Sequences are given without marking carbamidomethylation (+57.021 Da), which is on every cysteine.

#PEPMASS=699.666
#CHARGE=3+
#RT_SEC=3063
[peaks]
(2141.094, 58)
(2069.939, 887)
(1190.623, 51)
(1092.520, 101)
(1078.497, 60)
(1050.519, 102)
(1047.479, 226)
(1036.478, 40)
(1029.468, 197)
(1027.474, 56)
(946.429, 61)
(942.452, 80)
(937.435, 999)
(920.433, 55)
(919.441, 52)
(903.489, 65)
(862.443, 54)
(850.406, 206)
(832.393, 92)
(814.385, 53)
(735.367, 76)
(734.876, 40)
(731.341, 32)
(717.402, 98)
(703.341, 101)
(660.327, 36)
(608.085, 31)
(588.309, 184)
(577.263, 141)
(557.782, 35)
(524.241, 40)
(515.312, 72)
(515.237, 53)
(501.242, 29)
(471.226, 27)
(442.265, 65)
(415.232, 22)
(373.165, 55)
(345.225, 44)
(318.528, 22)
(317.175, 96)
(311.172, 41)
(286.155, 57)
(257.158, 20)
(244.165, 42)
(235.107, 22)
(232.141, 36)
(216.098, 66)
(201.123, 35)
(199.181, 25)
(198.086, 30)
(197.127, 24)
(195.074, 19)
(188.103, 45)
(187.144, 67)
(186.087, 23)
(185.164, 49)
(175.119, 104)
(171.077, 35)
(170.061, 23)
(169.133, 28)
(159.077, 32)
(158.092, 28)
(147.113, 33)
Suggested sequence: KGDFEPGTNTISFDNELGR 0.99
Elemental formula: C90H137N25O33; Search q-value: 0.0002; Species: Candida albicans; Neutral mass: 2095.976 Da; Order taken from the database: K1-E5, P6-G7, N15-E16
Peak labels: 175.119 y_1 | 232.141 y_2 | 345.225 y_3 | 588.309 y_5 | 703.341 y_6 | 850.406 y_7 | 937.435 y_8 | 1050.519 y_9 | 577.263 b_5 | 731.341 b_7 | 832.393 b_8 | 946.429 b_9 | 1047.479 b_10 | 524.241 b_10++ | 158.092 y_1-NH3 | 919.441 y_8-H2O | 216.098 b_4-NH3++ | 814.385 b_8-H2O | 1029.468 b_10-H2O | 515.237 b_10-H2O++ | 159.077 GT internal | 201.123 IS internal | 235.107 SF internal

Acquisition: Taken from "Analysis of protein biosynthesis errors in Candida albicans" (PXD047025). Species sampled: Candida albicans. Glass-bead lysis, then 12% SDS-PAGE with 8 gel fractions per lane and in-gel tryptic digestion. C18 nanoLC with a 92 min gradient on a Q Exactive, DDA top-10 HCD. Reinjections used exclusion lists of the most abundant peptides. The sample: strain: T0; genotype: wild type; material: cells; medium: YPD; time: exponential phase (OD 1.0-1.5). Proteolysis: trypsin. The mass spectrometer was Q Exactive.